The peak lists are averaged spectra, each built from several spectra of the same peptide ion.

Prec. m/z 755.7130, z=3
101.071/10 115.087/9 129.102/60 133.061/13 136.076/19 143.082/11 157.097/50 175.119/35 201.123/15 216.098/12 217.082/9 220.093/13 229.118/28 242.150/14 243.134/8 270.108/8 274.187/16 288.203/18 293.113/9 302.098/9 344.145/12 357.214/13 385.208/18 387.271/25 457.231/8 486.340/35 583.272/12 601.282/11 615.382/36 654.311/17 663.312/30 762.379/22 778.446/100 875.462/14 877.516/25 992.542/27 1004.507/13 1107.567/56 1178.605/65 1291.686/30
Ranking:
1) (+43.01)-LDLDTASSQLADDVYEVVLR: 0.99
Matched intensity: 82%; Protein: Protein-export protein SecB (secB, P0AG86); Location: 42-61
Interpreted peaks:
* 101.071 = imm(Q)
* 129.102 = a1
* 136.076 = imm(Y)
* 157.097 = b1
* 175.119 = y1
* 201.123 = DL-CO internal
* 216.098 = SQ internal
* 217.082 = DT internal
* 229.118 = DL internal
* 242.150 = QL internal
* 288.203 = y2
* 293.113 = YE internal
* 302.098 = ADD internal
* 344.145 = DLD internal
* 357.214 = a3
* 385.208 = b3
* 387.271 = y3
* 486.340 = y4
* 583.272 = b5-H2O
* 601.282 = b5
* 615.382 = y5
* 654.311 = b6-H2O
* 778.446 = y6
* 877.516 = y7
* 992.542 = y8
* 1107.567 = y9
* 1178.605 = y10
* 1291.686 = y11

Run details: Sampled organism(s): Escherichia coli. The method of fragmentation was HCD.